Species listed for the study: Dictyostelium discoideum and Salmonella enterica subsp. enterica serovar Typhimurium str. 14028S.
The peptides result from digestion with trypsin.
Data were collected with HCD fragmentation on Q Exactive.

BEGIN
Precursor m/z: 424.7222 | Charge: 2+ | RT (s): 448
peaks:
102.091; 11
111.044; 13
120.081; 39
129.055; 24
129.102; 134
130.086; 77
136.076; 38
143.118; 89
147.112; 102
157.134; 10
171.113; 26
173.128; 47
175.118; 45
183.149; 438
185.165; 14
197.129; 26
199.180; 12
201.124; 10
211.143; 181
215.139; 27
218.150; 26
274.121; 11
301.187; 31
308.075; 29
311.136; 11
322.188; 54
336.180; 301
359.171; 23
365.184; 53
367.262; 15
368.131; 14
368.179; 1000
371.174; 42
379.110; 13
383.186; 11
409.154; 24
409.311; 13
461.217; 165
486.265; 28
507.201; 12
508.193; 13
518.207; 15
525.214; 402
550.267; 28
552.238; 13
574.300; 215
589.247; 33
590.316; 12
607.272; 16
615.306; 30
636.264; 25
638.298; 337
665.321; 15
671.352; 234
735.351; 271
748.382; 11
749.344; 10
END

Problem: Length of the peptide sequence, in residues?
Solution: The peptide is 7 residues long.

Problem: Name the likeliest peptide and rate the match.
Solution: LPIC(cam)M(ox)AK (near certain, 99%)

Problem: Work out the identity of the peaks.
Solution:
m/z 129.102: y1-H2O
m/z 130.086: y1-NH3
m/z 147.112: y1
m/z 183.149: a2
m/z 201.124: y2-NH3
m/z 211.143: b2
m/z 218.150: y2
m/z 274.121: int. IC(cam)
m/z 301.187: y3-CH4SO
m/z 308.075: int. C(cam)M(ox)
m/z 311.136: y5-NH3++
m/z 336.180: y6-CH4SO++
m/z 365.184: y3
m/z 368.179: y6++
m/z 371.174: int. PIC(cam)
m/z 379.110: int. C(cam)M(ox)A
m/z 461.217: y4-CH4SO
m/z 507.201: y4-H2O
m/z 508.193: y4-NH3
m/z 518.207: int. PIC(cam)M(ox)
m/z 525.214: y4
m/z 574.300: y5-CH4SO
m/z 589.247: int. PIC(cam)M(ox)A
m/z 638.298: y5
m/z 671.352: y6-CH4SO
m/z 735.351: y6

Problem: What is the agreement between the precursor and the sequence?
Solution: By calculation the m/z is 424.7221, which means an error of +0.3 ppm.

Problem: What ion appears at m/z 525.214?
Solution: m/z: 525.214 | Ion: y4 | Description: the last 4 residues (CMAK), charge 1+